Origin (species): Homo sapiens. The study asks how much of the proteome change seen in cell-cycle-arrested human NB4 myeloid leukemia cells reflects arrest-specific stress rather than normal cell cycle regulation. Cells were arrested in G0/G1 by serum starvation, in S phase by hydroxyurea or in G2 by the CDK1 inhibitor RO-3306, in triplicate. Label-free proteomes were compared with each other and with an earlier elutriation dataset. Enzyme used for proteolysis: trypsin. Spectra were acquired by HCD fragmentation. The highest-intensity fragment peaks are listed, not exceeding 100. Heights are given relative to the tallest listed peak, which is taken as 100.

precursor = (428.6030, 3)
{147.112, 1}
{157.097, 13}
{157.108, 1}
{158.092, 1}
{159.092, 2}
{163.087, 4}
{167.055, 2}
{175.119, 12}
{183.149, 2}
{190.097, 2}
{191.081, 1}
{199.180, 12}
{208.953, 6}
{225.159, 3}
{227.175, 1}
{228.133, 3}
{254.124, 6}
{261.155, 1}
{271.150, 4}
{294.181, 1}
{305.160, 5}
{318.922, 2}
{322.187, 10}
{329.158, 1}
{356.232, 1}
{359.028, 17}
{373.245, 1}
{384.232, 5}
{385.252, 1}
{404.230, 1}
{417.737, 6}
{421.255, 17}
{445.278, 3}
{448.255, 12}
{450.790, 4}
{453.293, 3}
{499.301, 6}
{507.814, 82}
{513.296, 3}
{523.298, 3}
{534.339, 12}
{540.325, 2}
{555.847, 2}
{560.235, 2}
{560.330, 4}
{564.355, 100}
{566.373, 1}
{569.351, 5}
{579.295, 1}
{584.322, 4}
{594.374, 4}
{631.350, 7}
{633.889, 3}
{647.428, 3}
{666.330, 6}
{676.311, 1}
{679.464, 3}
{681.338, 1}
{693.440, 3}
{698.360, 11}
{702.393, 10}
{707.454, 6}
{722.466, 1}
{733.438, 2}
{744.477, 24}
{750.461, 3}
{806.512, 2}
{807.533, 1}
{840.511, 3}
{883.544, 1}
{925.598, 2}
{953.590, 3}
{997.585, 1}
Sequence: (carb)-LINRPIIVFR (0.99)
Theoretical neutral mass: 1282.7874 Da
Error: -0.2 ppm
Explained intensity: 67%
Bond coverage: 9 of 9
Protein: Fascin (FSCN1, Q16658)
Order not fixed by the main ion series: none
Assignments:
* 175.12 = y1
* 322.19 = y2
* 421.26 = y3
* 534.34 = y4
* 647.43 = y5
* 744.48 = y6
* 450.79 = y7²⁺
* 507.81 = y8²⁺
* 564.36 = y9²⁺
* 157.10 = b1
* 540.33 = b4
* 750.46 = b6
* 157.11 = y1-H2O
* 158.09 = y1-NH3
* 305.16 = y2-NH3
* 404.23 = y3-NH3
* 883.54 = y7-NH3
* 997.59 = y8-NH3
* 499.30 = y8-NH3²⁺
* 555.85 = y9-NH3²⁺
* 523.30 = b4-NH3
* 733.44 = b6-NH3
* 356.23 = a3
* 722.47 = a6
* 199.18 = int(II-CO)
* 227.18 = int(II)
* 228.13 = int(IN)
* 271.15 = int(NR)
* 384.23 = int(INR)